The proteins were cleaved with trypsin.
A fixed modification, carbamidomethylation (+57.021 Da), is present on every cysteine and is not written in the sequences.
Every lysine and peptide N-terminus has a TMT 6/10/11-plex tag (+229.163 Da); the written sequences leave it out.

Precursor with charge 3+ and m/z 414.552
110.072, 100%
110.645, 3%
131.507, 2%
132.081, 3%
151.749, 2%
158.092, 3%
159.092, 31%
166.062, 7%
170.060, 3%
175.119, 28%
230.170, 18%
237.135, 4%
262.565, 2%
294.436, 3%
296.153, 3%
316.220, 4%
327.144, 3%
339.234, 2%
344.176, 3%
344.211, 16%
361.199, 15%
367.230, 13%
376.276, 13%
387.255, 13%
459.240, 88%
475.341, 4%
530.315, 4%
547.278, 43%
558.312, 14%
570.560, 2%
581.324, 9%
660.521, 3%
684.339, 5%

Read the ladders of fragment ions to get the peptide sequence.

The precursor's neutral mass is 1240.634 Da, given m/z 414.552 and charge 3+.

y ions read from the C-terminal end; the starting point is water plus a proton (19.018):
y1 175.119: +156.101 = R
y2 361.199: +186.080 = W
y3 547.278: +186.079 = W
y4 684.339: +137.061 = H
What remains between the final y ion and the whole peptide (MH+)? 557.30 = an unresolved gap

The b-ion series, read from the N-terminus, with a start of 1.007 (one proton):
b1 344.211: +343.204 = N with the terminal +229.16
b2 459.240: +115.029 = D
b3 558.312: +99.072 = V

The peptide that matches is NDVHWWR, with a calculated mass of 1240.630 Da.

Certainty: confident
Peaks accounted for: y1+ = 175.119, y2+ = 361.199, y3+ = 547.278, y4+ = 684.339, b1+ = 344.211, b2+ = 459.240, b3+ = 558.312, y1-NH3+ = 158.092, y2-NH3+ = 344.176, a1+ = 316.220, a3+ = 530.315, internal VH = 237.135, Imm-H = 110.072, Imm-W = 159.092, whole tag = 230.170